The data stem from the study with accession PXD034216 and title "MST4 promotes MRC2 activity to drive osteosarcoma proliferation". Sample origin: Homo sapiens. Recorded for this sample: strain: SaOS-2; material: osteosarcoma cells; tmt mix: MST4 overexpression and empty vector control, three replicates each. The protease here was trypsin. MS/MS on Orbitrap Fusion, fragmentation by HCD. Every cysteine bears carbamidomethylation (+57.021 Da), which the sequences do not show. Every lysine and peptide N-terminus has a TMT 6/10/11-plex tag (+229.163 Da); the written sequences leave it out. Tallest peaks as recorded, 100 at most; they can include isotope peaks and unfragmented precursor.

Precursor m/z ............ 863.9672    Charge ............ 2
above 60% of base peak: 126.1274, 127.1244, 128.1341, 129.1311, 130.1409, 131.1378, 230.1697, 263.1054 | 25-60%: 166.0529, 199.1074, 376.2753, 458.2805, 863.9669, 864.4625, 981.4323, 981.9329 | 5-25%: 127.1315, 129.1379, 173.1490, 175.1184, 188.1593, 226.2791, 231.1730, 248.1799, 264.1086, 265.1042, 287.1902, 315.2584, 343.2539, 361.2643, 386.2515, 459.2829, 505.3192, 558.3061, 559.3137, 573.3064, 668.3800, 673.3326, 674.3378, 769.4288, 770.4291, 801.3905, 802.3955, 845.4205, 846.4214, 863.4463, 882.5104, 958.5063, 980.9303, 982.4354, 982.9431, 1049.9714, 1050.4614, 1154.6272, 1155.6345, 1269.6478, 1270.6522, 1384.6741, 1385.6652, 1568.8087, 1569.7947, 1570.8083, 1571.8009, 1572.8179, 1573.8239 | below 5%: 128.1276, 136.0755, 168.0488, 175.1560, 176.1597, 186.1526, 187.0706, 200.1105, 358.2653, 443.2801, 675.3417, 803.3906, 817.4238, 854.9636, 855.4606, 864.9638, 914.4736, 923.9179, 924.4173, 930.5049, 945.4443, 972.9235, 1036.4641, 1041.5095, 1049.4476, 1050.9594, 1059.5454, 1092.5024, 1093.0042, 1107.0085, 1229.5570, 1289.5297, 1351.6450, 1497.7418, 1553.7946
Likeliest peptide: LN[Deamidated]DGSQITYEK, 99%
PTMs: deamidation on N2
Formula: C70[13C]8H125N15[15N]2O26
Monoisotopic mass: 1725.9191 Da
Explained intensity: 64%
Backbone bonds with an ion: 8 of 10
From protein: Apoptosis-inducing factor 1, mitochondrial (AIFM1, O95831)
Protein's organism: Homo sapiens
Neutral mass: 1725.920 Da
Order taken from the database: G4-Q6
Annotation: {"376.2753": "y1", "505.3192": "y2", "668.3800": "y3", "769.4288": "y4", "882.5104": "y5", "1154.6272": "y8", "1269.6478": "y9", "1384.6741": "y10", "343.2539": "b1", "458.2805": "b2", "573.3064": "b3", "845.4205": "b6", "958.5063": "b7", "1059.5454": "b8", "1351.6450": "b10", "358.2653": "y1-H2O", "315.2584": "a1", "817.4238": "a6", "930.5049": "a7", "854.9636": "parent-H2O²⁺", "863.9669": "parent²⁺", "136.0755": "immonium Y", "230.1697": "cleaved tag", "126.1274": "reporter ion", "127.1244": "reporter ion", "127.1315": "reporter ion", "128.1276": "reporter ion", "128.1341": "reporter ion", "129.1311": "reporter ion", "129.1379": "reporter ion", "130.1409": "reporter ion", "131.1378": "reporter ion", "231.1730": "cleaved tag+i", "459.2829": "b2+i", "770.4291": "y4+i", "846.4214": "b6+i", "855.4606": "parent-H2O²⁺+i", "864.4625": "parent²⁺+i", "864.9638": "parent²⁺+2i", "1155.6345": "y8+i", "1270.6522": "y9+i"}